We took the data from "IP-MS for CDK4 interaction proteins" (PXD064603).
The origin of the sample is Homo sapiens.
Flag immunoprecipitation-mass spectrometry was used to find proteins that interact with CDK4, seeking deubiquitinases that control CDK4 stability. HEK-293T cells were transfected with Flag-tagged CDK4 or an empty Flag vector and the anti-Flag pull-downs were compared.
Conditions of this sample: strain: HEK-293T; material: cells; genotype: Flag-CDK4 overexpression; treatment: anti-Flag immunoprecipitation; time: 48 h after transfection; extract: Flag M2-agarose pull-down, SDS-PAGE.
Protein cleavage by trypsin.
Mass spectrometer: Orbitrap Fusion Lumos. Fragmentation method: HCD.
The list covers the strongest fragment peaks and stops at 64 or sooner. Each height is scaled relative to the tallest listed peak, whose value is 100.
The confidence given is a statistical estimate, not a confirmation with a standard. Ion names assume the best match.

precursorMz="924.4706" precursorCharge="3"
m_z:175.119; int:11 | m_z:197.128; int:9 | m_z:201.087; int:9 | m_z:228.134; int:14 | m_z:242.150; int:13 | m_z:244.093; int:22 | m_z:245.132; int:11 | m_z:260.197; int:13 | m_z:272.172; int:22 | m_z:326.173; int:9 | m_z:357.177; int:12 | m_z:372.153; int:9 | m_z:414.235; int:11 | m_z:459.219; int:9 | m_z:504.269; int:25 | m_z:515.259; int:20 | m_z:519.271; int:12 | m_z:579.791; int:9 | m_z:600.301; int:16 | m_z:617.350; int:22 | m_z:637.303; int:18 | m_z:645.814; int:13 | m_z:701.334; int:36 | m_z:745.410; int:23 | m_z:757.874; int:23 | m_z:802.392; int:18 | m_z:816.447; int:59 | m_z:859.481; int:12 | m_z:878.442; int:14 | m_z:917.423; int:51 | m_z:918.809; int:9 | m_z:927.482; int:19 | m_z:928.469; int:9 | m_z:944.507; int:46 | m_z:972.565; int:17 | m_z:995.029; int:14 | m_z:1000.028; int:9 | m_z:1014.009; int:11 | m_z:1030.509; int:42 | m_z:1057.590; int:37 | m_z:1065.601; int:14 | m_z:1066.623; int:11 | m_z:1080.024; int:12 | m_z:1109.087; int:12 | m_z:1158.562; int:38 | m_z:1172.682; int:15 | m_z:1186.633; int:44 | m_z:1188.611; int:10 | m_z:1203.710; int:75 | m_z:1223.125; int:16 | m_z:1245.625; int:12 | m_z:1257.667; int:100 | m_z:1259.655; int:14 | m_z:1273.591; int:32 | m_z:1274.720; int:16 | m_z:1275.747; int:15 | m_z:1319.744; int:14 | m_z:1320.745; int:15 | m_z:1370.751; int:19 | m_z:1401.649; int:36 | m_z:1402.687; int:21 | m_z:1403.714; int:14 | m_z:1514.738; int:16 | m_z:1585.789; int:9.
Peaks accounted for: [(201.09, "int. AE"), (242.15, "int. LQ"), (244.09, "int. QD"), (260.20, "y2"), (357.18, "int. DLQ"), (372.15, "int. QDQ"), (414.24, "b3"), (459.22, "b8 2+"), (504.27, "y4"), (579.79, "b10 2+"), (600.30, "b5"), (617.35, "y5"), (637.30, "b11 2+"), (745.41, "y6"), (757.87, "b13 2+"), (802.39, "b7"), (816.45, "y7"), (917.42, "b8"), (918.81, "precursor-NH3 3+"), (927.48, "y8-NH3"), (944.51, "y8"), (1014.01, "b18 2+"), (1030.51, "b9"), (1057.59, "y9"), (1158.56, "b10"), (1186.63, "y10"), (1257.67, "y11"), (1273.59, "b11"), (1370.75, "y12"), (1401.65, "b12"), (1514.74, "b13"), (1585.79, "b14")]
Best hit: KLD[Carbamidomethyl]GETTDLQDQIAELQAQIDELK
How sure: 40%
Lower-ranked matches: KLDGE[Carbamidomethyl]TTDLQDQIAELQAQIDELK (confidence 15%); K[Carbamidomethyl]LDGETTDLQDQIAELQAQIDELK (confidence 10%); [Carbamidomethyl]-KLDGETTDLQDQIAELQAQIDELK (confidence 5%)
Positional isomers that this scan does not fully resolve.